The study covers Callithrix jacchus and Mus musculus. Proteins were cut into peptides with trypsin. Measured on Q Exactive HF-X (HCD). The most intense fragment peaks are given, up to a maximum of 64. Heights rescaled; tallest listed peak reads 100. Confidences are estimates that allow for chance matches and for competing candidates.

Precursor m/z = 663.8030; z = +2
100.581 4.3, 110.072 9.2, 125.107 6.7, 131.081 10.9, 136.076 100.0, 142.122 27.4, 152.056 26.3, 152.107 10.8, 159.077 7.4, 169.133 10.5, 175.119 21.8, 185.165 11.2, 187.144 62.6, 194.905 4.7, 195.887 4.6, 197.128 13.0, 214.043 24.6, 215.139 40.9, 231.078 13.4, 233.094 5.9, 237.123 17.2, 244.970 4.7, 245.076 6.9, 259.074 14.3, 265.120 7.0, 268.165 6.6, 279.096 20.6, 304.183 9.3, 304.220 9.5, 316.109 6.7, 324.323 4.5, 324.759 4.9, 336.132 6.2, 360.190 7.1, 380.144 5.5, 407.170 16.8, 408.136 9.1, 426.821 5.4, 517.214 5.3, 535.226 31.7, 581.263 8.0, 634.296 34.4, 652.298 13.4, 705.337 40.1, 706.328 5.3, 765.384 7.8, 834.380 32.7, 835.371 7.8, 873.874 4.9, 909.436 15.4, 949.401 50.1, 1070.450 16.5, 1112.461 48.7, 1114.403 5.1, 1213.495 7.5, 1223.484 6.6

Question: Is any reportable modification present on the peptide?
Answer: Yes, list carboxymethylation on C10.

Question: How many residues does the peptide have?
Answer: It has 11 residues.

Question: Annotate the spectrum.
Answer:
175.12	y1 +R
336.13	y2 +C(cm)
407.17	y3 +A
535.23	y4 +Q
634.30	y5 +V
705.34	y6 +A
834.38	y7 +E
949.40	y8 +D
1112.46	y9 +Y
1213.50	y10 +T
215.14	b2 +LT
517.21	y4-H2O
197.13	b2-H2O
360.19	b3-H2O
187.14	a2
237.12	int. TY-CO
245.08	int. DE
265.12	int. TY
279.10	int. YD
380.14	int. TYD
408.14	int. YDE
136.08	immonium Y

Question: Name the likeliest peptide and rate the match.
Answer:
1) LTYDEAVQAC(cm)R [high, 99%]

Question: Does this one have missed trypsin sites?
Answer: The peptide contains none.

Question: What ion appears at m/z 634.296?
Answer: You are looking at y5 at m/z 634.296, which corresponds to the last 5 residues (VQACR), charge 1+.

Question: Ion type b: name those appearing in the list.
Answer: b2.